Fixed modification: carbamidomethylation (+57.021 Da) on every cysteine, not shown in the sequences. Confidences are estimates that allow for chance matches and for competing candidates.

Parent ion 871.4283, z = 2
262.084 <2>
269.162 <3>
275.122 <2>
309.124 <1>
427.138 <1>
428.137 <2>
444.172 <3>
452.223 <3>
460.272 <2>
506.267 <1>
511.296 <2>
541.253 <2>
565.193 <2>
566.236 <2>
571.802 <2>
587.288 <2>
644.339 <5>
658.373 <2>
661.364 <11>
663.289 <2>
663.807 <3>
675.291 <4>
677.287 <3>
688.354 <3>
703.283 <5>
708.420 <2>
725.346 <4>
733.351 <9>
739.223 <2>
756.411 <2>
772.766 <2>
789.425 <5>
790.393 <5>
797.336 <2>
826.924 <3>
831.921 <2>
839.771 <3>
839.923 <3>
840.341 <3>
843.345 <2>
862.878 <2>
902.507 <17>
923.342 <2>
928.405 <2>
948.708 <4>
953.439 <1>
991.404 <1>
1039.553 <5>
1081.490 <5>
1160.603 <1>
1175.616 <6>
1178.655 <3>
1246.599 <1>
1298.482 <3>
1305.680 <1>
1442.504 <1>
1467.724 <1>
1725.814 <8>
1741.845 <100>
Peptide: YICEHHLQPFLER (confidence 0.99)
Calculated mass: 1740.8406 Da; Precursor error: +0.8 ppm; Explained intensity: 62%; Backbone bonds with an ion: 7 of 12; From protein: Fibrous sheath-interacting protein 2 (Fsip2, A2ARZ3); Taxon: Mus musculus; Order taken from the database: Y1-I2, P9-R13
Peaks accounted for:
661.36: y_5+
789.43: y_6+
902.51: y_7+
1039.55: y_8+
1305.68: y_10+
733.35: y_11++
566.24: b_4+
703.28: b_5+
840.34: b_6+
953.44: b_7+
1081.49: b_8+
541.25: b_8++
644.34: y_5-NH3+
675.29: a_5+
1741.85: parent+
427.14: internal-CEH

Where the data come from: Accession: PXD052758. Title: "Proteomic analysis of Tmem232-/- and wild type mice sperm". Taxon: Mus musculus. Sample conditions: material: sperm from caudal epididymis; time: 8 weeks old; multiplexed genotypes: Tmem232 knockout and wild type. Digest: trypsin. Instrument of acquisition: timsTOF Pro. Where isotope peaks gave a fragment's charge, it was converted to its singly charged m/z.